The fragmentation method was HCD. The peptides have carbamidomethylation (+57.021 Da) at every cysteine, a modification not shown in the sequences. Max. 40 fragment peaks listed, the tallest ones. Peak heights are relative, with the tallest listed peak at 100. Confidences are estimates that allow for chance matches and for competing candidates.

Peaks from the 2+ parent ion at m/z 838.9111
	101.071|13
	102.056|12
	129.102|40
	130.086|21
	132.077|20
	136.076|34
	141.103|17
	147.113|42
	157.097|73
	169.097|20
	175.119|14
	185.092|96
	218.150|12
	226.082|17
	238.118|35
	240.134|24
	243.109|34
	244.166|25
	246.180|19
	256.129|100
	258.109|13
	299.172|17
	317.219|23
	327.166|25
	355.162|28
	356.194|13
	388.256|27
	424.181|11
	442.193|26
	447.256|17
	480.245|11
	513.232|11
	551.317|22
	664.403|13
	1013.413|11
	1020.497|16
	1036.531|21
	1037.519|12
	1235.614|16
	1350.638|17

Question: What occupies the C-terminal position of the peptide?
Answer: K = lysine.

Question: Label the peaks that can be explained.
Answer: y1 +K at 147.113 | y2 +V at 246.180 | y3 +A at 317.219 | y4 +A at 388.256 | y5 +Y at 551.317 | y6 +L at 664.403 | y9 +EEN at 1036.531 | y11 +AQ at 1235.614 | y12 +D at 1350.638 | b2 +SP at 185.092 | b3 +A at 256.129 | b4 +A at 327.166 | b5 +D at 442.193 | b6 +A at 513.232 | b10 at 1013.413 | y1-H2O at 129.102 | y1-NH3 at 130.086 | b3-H2O at 238.118 | b5-H2O at 424.181 | a2 at 157.097 | a4 at 299.172 | int PA-CO at 141.103 | int PA at 169.097 | int PAA at 240.134 | int QE at 258.109 | int PAAD at 355.162 | Imm-Q at 101.071 | Imm-E at 102.056 | Imm-Y at 136.076

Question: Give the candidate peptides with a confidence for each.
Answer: SPAADAQEENLYAAVK (99%)

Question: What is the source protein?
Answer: Leukocyte immunoglobulin-like receptor subfamily B member 1 (LILRB1, Q8NHL6), residues 522 to 537; number of other genes with the same peptide: 1.

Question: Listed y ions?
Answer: y1, y2, y3, y4, y5, y6, y9, y11 and y12.

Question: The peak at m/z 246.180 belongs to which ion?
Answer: m/z 246.180 is due to y2, that is, the last 2 residues (VK), charge 1+.